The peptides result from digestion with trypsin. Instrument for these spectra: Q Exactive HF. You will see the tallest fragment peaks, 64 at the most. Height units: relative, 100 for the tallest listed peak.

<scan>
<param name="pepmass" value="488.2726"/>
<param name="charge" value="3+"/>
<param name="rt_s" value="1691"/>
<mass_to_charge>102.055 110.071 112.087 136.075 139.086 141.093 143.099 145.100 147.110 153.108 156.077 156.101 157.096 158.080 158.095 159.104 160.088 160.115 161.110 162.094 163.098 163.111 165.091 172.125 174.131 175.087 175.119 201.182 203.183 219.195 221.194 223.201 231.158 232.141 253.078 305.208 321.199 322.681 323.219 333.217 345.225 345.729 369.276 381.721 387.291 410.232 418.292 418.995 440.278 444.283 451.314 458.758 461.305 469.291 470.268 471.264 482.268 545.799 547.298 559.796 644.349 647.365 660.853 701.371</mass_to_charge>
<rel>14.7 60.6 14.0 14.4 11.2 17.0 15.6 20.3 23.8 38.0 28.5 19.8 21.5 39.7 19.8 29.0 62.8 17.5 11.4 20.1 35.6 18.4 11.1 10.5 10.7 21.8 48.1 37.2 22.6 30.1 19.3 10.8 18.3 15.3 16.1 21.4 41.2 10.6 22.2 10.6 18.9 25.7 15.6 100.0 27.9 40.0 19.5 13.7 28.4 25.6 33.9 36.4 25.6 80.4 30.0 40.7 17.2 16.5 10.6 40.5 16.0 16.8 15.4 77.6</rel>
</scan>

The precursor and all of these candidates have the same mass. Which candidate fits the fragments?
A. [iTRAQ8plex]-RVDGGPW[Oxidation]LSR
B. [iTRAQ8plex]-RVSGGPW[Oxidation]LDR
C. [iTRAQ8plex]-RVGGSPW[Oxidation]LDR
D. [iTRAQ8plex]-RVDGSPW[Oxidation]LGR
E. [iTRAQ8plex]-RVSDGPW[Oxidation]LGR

It is E, [iTRAQ8plex]-RVSDGPW[Oxidation]LGR. Matched b and y ion counts: 3 for A, 3 for B, 3 for C, 11 for D and 13 for E.

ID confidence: 0.85
Not ruled out: [iTRAQ8plex]-RVSDGP[Oxidation]WLGR (0.05)
Assignments, taking the likeliest candidate: 175.119 y1 | 232.141 y2 | 345.225 y3 | 547.298 y4 | 644.349 y5 | 322.681 y5^2 | 701.371 y6 | 461.305 b1 | 231.158 b1^2 | 381.721 b4^2 | 410.232 b5^2 | 458.758 b6^2 | 559.796 b7^2 | 158.095 y1-17 | 482.268 p-18^3 | 112.087 imm R-17